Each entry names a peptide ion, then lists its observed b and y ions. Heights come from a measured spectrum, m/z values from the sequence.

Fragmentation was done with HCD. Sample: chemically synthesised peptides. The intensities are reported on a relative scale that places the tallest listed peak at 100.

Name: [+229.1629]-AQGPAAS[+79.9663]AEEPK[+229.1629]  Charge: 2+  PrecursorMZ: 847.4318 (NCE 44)
301.207 57 b1
376.276 27 y1
429.266 45 b2
473.328 100 y2
486.287 31 b3
583.340 9 b4
602.371 6 y3
654.377 22 b5
725.414 10 b6
731.414 4 y4

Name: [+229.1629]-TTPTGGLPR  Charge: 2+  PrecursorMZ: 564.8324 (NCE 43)
175.119 40 y1
272.172 43 y2
331.218 59 b1
349.203 2 y7²⁺
385.256 5 y3
432.266 63 b2
442.277 6 y4
499.299 23 y5
600.346 7 y6
630.366 6 b4
687.387 14 b5
697.399 63 y7
744.409 100 b6
798.447 25 y8
857.493 23 b7

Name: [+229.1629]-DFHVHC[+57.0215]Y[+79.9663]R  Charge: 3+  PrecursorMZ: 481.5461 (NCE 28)
175.119 3 y1
315.166 57 b3²⁺
345.197 30 b1
358.123 100 y4²⁺
364.700 15 b4²⁺
407.657 43 y5²⁺
418.149 5 y2
433.230 13 b5²⁺
492.266 20 b2
513.245 3 b6²⁺
549.721 35 y7²⁺
578.179 37 y3
629.324 49 b3
634.760 3 b7²⁺
715.238 45 y4
728.393 22 b4
814.307 8 y5